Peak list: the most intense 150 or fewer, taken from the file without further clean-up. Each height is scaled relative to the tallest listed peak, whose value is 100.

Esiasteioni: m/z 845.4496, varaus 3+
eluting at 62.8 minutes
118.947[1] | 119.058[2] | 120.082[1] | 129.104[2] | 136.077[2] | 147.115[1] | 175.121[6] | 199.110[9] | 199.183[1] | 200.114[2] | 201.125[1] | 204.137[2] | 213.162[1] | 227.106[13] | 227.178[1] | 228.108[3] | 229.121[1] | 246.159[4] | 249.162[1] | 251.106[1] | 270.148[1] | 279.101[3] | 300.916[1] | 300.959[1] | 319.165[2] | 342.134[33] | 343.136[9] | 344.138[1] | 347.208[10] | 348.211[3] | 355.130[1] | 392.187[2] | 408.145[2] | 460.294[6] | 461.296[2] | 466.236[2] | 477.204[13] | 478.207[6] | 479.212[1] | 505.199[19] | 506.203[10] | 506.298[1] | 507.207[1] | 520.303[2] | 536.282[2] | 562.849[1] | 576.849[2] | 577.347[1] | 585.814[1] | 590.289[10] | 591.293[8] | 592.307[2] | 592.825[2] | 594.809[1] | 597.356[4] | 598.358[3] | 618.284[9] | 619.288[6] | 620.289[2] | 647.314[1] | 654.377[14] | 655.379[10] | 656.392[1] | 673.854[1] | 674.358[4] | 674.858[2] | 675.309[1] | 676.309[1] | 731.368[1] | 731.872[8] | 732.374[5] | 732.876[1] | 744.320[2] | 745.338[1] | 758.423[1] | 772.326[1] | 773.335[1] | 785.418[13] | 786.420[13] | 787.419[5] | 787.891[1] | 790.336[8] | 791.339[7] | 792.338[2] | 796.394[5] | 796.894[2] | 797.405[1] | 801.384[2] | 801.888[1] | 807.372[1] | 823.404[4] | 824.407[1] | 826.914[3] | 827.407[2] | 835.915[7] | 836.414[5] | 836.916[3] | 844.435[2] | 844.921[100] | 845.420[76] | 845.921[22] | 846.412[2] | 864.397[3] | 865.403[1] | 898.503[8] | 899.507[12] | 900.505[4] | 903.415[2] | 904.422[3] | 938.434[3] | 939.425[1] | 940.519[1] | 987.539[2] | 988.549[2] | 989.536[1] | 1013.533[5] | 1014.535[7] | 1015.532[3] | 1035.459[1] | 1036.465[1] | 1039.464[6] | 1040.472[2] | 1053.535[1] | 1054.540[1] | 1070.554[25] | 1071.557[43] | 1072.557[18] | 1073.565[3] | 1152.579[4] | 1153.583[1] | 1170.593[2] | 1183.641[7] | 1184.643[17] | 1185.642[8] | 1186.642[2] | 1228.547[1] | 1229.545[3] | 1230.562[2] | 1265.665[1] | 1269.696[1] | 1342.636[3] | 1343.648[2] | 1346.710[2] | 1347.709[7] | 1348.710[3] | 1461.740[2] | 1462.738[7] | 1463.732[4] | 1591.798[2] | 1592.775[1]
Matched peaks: 147.115: y1 +K, 204.137: y2 +G, 319.165: y3 +D, 466.236: y4 +F, 823.404: y8, 938.434: y9 +D, 1152.579: y11 +LT, 1265.665: y12 +L, 1071.557: b9, 536.282: b9++, 585.814: b10++ +V, 1269.696: b11 +V, 129.104: y1-H2O, 1346.710: y13-H2O, 1347.709: y13-NH3, 673.854: y13-H2O++, 674.358: y13-NH3++, 1053.535: b9-H2O, 120.082: immonium F, 674.858: y13-NH3++ iso1, 824.407: y8 iso1, 1054.540: b9-H2O iso1, 1072.557: b9 iso1, 1073.565: b9 iso2, 1153.583: y11 iso1, 1348.710: y13-NH3 iso1
Assignment: ETPPIFKEEVVLLTDGSNVFDGK (0.99)
PTMs: none
Formula: C115H180N26O38
Precursor mass error: +12.5 ppm
Explained intensity: 14%
Measured neutral mass: 2533.327 Da

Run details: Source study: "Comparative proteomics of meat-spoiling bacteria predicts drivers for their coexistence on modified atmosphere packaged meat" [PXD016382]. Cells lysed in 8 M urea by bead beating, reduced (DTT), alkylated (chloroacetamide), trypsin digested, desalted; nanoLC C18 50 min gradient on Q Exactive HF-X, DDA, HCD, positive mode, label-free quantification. The sample: material: bacterial cells; medium: meat simulation medium; time: exponential growth phase. Peptides were produced with trypsin as the protease. The instrument in this experiment was Q Exactive HF-X; ions were fragmented by HCD.